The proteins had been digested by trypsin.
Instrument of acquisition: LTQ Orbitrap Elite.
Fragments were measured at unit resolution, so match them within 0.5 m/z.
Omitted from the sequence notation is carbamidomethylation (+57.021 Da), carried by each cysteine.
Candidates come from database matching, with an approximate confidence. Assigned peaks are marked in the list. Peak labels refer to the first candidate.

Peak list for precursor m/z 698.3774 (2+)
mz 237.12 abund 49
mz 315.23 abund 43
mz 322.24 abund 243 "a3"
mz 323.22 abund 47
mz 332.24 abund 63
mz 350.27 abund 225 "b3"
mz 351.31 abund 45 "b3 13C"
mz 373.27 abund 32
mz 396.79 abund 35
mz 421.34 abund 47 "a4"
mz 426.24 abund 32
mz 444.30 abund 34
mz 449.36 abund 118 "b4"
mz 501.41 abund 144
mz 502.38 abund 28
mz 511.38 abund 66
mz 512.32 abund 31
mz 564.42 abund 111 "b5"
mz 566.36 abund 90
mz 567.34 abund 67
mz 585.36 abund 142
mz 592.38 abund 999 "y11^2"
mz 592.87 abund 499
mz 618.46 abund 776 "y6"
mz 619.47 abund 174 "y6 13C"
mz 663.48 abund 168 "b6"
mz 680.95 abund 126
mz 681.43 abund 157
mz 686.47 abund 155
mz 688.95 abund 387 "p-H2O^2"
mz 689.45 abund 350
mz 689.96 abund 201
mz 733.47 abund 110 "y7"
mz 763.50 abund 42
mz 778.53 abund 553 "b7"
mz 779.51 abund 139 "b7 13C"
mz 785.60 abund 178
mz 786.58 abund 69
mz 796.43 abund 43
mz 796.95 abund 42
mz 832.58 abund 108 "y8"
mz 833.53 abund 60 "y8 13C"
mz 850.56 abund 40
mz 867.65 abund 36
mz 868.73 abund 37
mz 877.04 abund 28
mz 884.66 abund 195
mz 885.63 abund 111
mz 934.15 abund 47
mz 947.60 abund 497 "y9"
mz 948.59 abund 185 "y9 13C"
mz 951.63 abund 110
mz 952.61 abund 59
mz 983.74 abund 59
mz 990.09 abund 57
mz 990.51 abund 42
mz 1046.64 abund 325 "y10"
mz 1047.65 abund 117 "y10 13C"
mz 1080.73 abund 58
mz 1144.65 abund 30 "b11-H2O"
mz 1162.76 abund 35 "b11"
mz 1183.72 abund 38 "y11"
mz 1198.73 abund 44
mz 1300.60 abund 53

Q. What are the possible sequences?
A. IVHVDVDPSSISK 0.99

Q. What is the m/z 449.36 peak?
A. That's b4 at m/z 449.36, in other words the first 4 residues (IVHV), charge 1+.

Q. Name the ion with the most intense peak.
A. That peak, m/z 592.38, is y11^2: the last 11 residues (HVDVDPSSISK), charge 2+.

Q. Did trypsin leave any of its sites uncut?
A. No.